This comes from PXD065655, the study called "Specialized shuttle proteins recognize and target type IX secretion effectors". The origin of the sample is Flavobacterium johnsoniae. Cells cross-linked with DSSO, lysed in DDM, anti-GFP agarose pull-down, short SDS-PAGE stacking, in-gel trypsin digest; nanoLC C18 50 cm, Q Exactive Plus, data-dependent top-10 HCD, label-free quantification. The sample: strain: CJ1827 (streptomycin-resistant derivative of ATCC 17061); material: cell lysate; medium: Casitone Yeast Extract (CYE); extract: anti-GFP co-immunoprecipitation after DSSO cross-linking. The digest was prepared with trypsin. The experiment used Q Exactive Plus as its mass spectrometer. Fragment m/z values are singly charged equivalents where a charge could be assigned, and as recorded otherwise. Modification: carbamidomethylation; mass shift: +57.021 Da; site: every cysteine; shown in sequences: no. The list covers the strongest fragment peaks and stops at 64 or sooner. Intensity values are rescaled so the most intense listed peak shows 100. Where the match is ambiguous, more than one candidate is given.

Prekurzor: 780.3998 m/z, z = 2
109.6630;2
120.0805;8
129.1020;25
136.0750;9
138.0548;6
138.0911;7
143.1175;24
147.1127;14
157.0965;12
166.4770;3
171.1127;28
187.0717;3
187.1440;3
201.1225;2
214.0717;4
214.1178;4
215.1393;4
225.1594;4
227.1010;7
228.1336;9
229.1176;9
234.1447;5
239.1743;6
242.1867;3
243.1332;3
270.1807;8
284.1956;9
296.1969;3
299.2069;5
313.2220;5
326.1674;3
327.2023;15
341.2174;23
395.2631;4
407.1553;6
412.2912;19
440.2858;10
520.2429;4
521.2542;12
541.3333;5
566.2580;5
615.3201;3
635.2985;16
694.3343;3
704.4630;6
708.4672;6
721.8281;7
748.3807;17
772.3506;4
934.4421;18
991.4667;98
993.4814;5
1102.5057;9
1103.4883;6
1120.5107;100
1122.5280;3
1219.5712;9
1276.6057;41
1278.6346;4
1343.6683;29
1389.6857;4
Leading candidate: GILGVEGGELNS[Formyl]TASK
Chance of being right: 55%
Could also be: GILGVEGGELNST[Formyl]ASK 25%
Positional isomers that this scan does not fully resolve.
Labelled peaks for the first candidate: {"147.1127": "y1", "234.1447": "y2", "521.2542": "y5", "635.2985": "y6", "748.3807": "y7", "934.4421": "y9", "991.4667": "y10", "1120.5107": "y11", "1219.5712": "y12", "1276.6057": "y13", "1389.6857": "y14", "171.1127": "b2", "284.1956": "b3", "341.2174": "b4", "440.2858": "b5", "129.1020": "y1-H2O", "1102.5057": "y11-H2O", "1103.4883": "y11-NH3", "143.1175": "a2", "313.2220": "a4", "412.2912": "a5", "157.0965": "internal GV", "187.0717": "internal EG", "201.1225": "internal VE-CO", "215.1393": "internal EL-CO", "228.1336": "internal LN", "229.1176": "internal VE", "243.1332": "internal EL", "270.1807": "internal LGV"}